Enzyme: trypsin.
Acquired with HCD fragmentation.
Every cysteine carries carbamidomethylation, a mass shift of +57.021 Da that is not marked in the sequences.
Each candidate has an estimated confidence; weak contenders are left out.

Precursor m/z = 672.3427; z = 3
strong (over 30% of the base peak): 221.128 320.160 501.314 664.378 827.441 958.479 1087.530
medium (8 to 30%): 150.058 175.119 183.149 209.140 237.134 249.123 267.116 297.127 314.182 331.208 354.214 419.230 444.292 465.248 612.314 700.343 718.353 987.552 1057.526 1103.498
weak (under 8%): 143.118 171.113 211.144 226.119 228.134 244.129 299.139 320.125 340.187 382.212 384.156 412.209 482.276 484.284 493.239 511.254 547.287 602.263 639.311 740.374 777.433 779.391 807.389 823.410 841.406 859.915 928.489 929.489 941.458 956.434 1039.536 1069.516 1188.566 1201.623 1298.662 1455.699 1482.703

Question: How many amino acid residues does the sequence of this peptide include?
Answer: Residue count: 19.

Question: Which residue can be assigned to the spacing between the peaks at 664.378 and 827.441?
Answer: The difference is 163.063, which corresponds to tyrosine (Y), residue mass 163.063.

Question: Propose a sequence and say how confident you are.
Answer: TFAVQGGGPIEMYYGLGVR
Assignment confidence: near certain, 99%

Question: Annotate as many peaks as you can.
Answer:
175.12 y1
331.21 y3
444.29 y4
501.31 y5
664.38 y6
827.44 y7
958.48 y8
1087.53 y9
249.12 b2
320.16 b3
419.23 b4
547.29 b5
718.35 b8
928.49 b10
1057.53 b11
1188.57 b12
314.18 y3-NH3
484.28 y5-NH3
941.46 y8-NH3
1069.52 y9-H2O
700.34 b8-H2O
221.13 a2
143.12 int(AV-CO)
171.11 int(AV)
183.15 int(PI-CO)
211.14 int(PI)
228.13 int(VQ)
340.19 int(PIE)
384.16 int(YYG)
929.49 b10 isotope

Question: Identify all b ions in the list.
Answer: b2, b3, b4, b5, b8, b10, b11 and b12.

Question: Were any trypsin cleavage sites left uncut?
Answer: There are none.

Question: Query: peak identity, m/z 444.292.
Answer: The peak at m/z 444.292 belongs to y4, i.e. the last 4 residues (LGVR), charge 1+.

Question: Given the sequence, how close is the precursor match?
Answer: m/z (calc) = 672.3400; error = +4.0 ppm.